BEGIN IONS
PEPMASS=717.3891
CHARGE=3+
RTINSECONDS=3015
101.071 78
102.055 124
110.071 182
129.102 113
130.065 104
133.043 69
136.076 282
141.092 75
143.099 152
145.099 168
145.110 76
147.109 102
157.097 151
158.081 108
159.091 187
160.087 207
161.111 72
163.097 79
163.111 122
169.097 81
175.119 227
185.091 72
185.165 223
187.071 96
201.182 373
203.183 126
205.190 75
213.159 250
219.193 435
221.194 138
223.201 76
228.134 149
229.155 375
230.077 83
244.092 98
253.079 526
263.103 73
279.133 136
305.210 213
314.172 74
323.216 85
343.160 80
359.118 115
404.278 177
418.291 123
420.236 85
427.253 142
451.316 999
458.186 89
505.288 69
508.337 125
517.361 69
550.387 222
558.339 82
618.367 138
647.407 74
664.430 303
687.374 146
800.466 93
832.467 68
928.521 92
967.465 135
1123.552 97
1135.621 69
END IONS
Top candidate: (+304.21)-VN(+0.98)DEFGVGVQIEGNVLR, probability 70%
Matched peaks: 101.071 -> Imm-Q | 102.055 -> Imm-E | 175.119 -> y1 | 305.210 -> cleaved tag | 404.278 -> b1 | 505.288 -> y9-H2O 2+ | 558.339 -> y5 | 687.374 -> y6 | 800.466 -> y7 | 928.521 -> y8 | 967.465 -> b6 | 1123.552 -> b8

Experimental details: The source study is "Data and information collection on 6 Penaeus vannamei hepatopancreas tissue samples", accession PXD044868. Biological source: Penaeus vannamei. Conditions of this sample: material: hepatopancreas; treatment: white spot syndrome virus infection; time: 12 h post infection. The digestion used trypsin. The data come from Q Exactive HF.